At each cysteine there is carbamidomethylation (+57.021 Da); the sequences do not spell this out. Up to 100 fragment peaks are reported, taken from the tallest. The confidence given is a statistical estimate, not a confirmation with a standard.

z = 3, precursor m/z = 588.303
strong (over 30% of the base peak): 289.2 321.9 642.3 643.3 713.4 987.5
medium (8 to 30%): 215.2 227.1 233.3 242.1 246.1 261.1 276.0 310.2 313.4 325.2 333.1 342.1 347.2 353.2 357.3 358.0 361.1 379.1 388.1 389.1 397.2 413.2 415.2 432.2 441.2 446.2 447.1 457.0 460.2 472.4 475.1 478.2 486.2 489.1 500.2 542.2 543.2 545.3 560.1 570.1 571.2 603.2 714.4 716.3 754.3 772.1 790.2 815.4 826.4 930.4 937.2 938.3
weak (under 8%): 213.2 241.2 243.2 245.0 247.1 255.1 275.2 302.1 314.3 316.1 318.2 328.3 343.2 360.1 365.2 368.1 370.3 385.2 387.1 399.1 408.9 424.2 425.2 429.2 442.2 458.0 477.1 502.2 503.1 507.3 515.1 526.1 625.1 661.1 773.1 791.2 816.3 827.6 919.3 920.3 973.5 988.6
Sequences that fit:
* EDWETEFLAPVLSVK (99%)
Modified residues: none
Formula: C82H123N17O26
Explained intensity: 34%
Backbone bonds with an ion: 11 of 14
Protein: Gamma-glutamyl phosphate reductase (proA, P39821)
Measured neutral mass: 1761.887 Da
Fragment annotation: b2 (245.0), y2 (246.1), y3-NH3 (316.1), y6^2 (321.9), y3 (333.1), y7^2 (357.3), y4-NH3 (429.2), y4 (446.2), y4+i (447.1), b7-H2O^2 (460.2), y5 (545.3), b4 (560.1), y6 (642.3), y6+i (643.3), b5 (661.1), y7 (713.4), y7+i (714.4), b6 (790.2), b6+i (791.2), y8 (826.4), y8+i (827.6), b7-H2O (919.3), y9 (973.5)

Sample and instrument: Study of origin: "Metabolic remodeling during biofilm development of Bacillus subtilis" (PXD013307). The material is from Bacillus subtilis subsp. subtilis NCIB 3610 = ATCC 6051 = DSM 10. Digestion protease: trypsin. How were the ions fragmented? By HCD. The fragment scans are low resolution (about ±0.5 m/z).